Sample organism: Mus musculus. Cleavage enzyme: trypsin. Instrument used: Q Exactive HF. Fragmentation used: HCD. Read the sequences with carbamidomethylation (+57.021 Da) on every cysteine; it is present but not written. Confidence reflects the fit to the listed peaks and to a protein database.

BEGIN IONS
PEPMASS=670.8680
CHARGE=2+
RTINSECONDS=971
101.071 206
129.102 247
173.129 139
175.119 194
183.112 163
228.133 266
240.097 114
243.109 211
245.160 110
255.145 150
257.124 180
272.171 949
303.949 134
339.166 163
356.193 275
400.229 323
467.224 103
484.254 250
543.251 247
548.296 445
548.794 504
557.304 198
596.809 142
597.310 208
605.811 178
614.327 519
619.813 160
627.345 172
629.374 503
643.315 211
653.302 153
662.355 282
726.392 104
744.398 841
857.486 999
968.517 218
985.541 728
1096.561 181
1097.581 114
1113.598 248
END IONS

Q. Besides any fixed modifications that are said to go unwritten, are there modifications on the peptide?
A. No modification to report.

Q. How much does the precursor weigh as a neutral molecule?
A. (m/z − 1.00728) × 2 = 1339.721 Da.

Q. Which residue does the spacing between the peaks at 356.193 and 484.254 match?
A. A gap of 128.061 fits glutamine (Q), residue mass 128.059.

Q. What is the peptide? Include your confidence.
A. INQQLDTKQPR
Confidence in the match: 0.99

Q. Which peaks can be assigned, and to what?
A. [(101.071, "imm Q"), (175.119, "y1"), (228.133, "b2"), (243.109, "internal NQ"), (255.145, "y2-NH3"), (257.124, "internal QQ"), (272.171, "y2"), (339.166, "b3-NH3"), (356.193, "b3"), (400.229, "y3"), (467.224, "b4-NH3"), (484.254, "b4"), (548.296, "y9-H2O^2"), (548.794, "y9-NH3^2"), (557.304, "y9^2"), (605.811, "y10-NH3^2"), (614.327, "y10^2"), (629.374, "y5"), (662.355, "precursor-NH3^2"), (726.392, "y6-H2O"), (744.398, "y6"), (857.486, "y7"), (968.517, "y8-NH3"), (985.541, "y8"), (1113.598, "y9")]

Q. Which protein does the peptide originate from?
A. Myosin-2 (Myh2, G3UW82), residues 446 to 456; the same sequence is also encoded elsewhere (other genes: 4).